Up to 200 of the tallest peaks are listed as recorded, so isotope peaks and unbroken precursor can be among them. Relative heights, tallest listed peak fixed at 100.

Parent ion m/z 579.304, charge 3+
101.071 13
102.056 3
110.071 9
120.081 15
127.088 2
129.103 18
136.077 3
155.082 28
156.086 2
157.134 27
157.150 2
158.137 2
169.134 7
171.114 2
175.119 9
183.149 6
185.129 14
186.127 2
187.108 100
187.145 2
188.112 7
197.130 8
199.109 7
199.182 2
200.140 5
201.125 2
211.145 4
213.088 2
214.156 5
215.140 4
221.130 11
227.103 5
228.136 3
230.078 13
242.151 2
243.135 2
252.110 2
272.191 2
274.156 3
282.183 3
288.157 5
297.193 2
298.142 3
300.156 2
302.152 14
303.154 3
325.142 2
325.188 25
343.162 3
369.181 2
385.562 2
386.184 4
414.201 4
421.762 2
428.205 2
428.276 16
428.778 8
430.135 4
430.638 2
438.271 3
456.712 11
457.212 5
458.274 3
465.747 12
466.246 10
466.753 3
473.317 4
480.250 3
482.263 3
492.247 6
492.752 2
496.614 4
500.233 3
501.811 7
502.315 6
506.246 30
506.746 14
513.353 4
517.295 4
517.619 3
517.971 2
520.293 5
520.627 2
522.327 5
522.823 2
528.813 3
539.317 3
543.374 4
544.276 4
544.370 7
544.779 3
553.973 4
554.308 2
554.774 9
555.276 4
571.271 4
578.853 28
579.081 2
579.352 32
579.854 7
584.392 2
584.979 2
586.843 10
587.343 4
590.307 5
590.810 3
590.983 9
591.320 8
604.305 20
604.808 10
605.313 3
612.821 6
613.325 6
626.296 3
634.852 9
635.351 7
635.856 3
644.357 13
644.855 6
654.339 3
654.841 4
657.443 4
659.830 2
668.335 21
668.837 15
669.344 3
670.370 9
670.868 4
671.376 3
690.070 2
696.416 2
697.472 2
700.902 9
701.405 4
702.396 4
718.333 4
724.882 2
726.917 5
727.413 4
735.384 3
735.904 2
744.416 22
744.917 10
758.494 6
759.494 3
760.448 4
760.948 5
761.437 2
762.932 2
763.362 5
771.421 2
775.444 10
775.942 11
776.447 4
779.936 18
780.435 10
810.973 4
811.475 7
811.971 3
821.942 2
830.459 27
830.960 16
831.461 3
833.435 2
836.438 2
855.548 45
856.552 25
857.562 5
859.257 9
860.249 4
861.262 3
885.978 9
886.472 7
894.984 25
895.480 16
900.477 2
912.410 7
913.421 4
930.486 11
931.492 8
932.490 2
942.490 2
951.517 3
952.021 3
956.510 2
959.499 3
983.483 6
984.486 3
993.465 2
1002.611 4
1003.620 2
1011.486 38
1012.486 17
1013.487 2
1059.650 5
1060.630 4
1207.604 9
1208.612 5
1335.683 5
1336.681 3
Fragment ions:
* 187.108 = y(2)
* 288.157 = y(3)
* 386.184 = b(3)
* 500.233 = b(4)
* 571.271 = b(5)
* 718.333 = b(6)
* 428.205 = b(7)^2+
* 912.410 = b(8)
* 456.712 = b(8)^2+
* 1011.486 = b(9)
* 506.246 = b(9)^2+
* 554.774 = b(10)^2+
* 1207.604 = b(11)
* 604.305 = b(11)^2+
* 668.335 = b(12)^2+
* 724.882 = b(13)^2+
* 735.384 = y(14)-H2O^2+
* 993.465 = b(9)-H2O
* 659.830 = b(12)-NH3^2+
* 221.130 = a(2)
* 983.483 = a(9)
* 325.188 = int PVQ
* 438.271 = int PVQI
* 539.317 = int PVQIT
* 101.071 = Imm-Q
* 110.071 = Imm-H
* 120.081 = Imm-F
* 188.112 = y(2) iso1
* 457.212 = b(8)^2+ iso1
* 506.746 = b(9)^2+ iso1
* 555.276 = b(10)^2+ iso1
* 604.808 = b(11)^2+ iso1
* 605.313 = b(11)^2+ iso2
* 668.837 = b(12)^2+ iso1
* 669.344 = b(12)^2+ iso2
* 913.421 = b(8) iso1
* 984.486 = a(9) iso1
* 1012.486 = b(9) iso1
* 1013.487 = b(9) iso2
* 1208.612 = b(11) iso1
Candidates: {"TFHNAFHGVPVQITPA": "confident, 99%"}
Explained intensity: 31%
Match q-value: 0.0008
Termini: one end was not made by the enzyme
Order not shown by the fragments: T1-H3, P15-A16

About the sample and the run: Sample source (organism): Desulfofundulus sp. TPOSR. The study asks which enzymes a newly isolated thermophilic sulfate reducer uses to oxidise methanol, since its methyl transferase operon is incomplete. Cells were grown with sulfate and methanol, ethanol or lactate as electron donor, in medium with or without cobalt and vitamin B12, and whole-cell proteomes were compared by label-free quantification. Sample conditions: strain: TPOSR (DSM 110707); genome: GCF_011393055.1; material: cells; treatment: lactate (20 mM) as electron donor; time: mid-exponential phase. Proteins were subjected to digestion with trypsin. The instrument was Orbitrap Exploris 480, and the fragmentation method was HCD.